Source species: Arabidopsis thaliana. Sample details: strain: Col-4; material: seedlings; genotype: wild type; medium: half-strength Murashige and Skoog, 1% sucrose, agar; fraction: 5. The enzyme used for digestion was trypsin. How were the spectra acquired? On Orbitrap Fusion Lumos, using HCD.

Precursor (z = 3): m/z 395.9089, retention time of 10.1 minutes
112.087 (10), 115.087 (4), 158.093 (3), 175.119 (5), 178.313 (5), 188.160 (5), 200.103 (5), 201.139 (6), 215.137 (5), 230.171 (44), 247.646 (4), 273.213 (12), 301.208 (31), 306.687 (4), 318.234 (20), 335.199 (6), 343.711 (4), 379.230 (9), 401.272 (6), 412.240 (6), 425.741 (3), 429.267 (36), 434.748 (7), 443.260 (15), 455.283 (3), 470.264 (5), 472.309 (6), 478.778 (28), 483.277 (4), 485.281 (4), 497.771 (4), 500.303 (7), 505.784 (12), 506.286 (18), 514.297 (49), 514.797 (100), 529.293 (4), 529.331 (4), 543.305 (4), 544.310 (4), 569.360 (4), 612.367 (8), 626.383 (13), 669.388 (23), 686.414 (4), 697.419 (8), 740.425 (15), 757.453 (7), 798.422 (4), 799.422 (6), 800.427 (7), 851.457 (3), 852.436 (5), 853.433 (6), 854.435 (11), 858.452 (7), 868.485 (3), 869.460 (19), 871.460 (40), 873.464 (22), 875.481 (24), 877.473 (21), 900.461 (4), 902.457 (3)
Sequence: [TMT6plex]-AQAGD[Dehydrated]K[TMT6plex]R (0.90)
Mass error: +1.4 ppm
Share of listed intensity explained: 35%
Cleavages seen: 4 of 6
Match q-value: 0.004
Precursor neutral mass: 1184.705 Da
Order not shown by the fragments: G4-K6
Marked peaks:
m/z 112.087: immonium R-NH3
m/z 158.093: y1-NH3+
m/z 175.119: y1+
m/z 230.171: tag ion
m/z 273.213: a1+
m/z 301.208: b1+
m/z 306.687: y3-NH3++
m/z 335.199: y4-NH3++
m/z 343.711: y4++
m/z 379.230: y5++
m/z 401.272: a2+
m/z 412.240: b2-NH3+
m/z 429.267: b2+
m/z 434.748: y6-NH3++
m/z 443.260: y6++
m/z 472.309: a3+
m/z 483.277: b3-NH3+
m/z 500.303: b3+
m/z 612.367: y3-NH3+
m/z 669.388: y4-NH3+
m/z 686.414: y4+
m/z 740.425: y5-NH3+
m/z 757.453: y5+
m/z 868.485: y6-NH3+